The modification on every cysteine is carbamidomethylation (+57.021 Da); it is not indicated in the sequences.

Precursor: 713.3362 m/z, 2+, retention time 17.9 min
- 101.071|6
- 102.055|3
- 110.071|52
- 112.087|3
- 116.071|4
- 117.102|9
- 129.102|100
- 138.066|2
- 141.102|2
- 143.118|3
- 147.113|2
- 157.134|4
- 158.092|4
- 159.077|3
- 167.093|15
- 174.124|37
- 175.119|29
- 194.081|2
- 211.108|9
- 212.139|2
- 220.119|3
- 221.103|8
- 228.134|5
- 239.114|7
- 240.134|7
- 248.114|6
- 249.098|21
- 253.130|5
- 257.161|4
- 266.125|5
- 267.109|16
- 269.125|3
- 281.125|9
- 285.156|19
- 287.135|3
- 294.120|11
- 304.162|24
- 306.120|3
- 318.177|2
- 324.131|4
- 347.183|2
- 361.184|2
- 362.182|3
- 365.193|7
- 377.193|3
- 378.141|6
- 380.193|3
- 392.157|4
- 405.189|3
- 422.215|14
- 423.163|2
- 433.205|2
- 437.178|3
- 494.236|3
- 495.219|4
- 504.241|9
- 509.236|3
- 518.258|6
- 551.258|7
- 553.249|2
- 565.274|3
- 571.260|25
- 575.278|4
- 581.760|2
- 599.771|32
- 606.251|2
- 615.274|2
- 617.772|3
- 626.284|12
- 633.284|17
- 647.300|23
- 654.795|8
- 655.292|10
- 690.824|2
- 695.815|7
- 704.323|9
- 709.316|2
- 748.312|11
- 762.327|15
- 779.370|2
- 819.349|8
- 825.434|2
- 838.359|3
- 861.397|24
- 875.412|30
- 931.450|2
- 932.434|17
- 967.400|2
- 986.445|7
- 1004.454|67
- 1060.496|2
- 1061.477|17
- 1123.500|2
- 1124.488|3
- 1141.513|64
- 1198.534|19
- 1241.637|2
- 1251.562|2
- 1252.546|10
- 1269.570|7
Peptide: [Carbamyl]-IQHELEEAEER
ID confidence: 50%
Runners-up: [Carbamyl]-LQHELEEAEER, probability 50%
Leucine and isoleucine cannot be told apart here.
Precursor neutral mass: 1424.658 Da
Annotated peaks (first sequence):
y1	175.119
y2	304.162
y3	433.205
y4	504.241
y5	633.284
y6	762.327
y7	875.412
y8	1004.454
y9	1141.513
y9++	571.260
y10	1269.570
b2	285.156
b3	422.215
b4	551.258
b10++	626.284
y1-NH3	158.092
y2-NH3	287.135
y5-H2O	615.274
y8-H2O	986.445
y9-H2O	1123.500
y9-NH3	1124.488
y10-NH3	1252.546
b3-NH3	405.189
b9-NH3++	553.249
a1	129.102
a2	257.161
parent-H2O++	704.323
internal HE-CO	239.114
internal HE-H2O	249.098
internal QH	266.125
internal HE	267.109
internal HEL-H2O	362.182
internal HEL	380.193
internal HELE	509.236
imm Q	101.071
imm E	102.055
imm H	110.071
imm R-NH3	112.087

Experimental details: Source species: Homo sapiens. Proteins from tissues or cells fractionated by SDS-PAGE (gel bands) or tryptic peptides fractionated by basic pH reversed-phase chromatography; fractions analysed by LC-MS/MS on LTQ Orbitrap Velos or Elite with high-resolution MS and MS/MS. Enzyme: trypsin. Dissociation method: HCD.